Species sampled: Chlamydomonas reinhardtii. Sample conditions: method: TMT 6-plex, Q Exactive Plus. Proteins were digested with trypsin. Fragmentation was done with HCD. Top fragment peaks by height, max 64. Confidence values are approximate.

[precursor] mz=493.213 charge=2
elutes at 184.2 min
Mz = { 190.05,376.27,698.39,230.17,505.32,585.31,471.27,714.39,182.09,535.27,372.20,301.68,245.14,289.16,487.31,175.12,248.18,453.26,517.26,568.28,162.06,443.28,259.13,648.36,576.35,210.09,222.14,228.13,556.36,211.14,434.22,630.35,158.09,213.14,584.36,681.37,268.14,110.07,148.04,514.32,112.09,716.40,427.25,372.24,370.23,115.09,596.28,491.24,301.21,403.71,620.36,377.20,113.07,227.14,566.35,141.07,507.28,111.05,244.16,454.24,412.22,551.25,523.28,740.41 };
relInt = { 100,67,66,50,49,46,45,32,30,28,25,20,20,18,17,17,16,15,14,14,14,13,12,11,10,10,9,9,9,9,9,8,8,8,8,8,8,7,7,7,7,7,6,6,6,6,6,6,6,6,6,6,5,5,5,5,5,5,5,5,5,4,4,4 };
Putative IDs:
1. [Acetyl]-M[Oxidation]LNVT[Phospho]GGR (high)
Chemical formula: C36H65N12O16PS
Monoisotopic mass: 984.4100 Da
Matched intensity: 34%
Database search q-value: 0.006
Neutral mass: 984.411 Da
Fragment matches:
immonium R-NH3: 112.09
y1-NH3: 158.09
a1: 162.06
y1: 175.12
b1: 190.05
y3: 289.16
y4-H3PO4: 372.20
y5-H3PO4: 471.27
y6-H3PO4: 585.31
y7-H3PO4: 698.39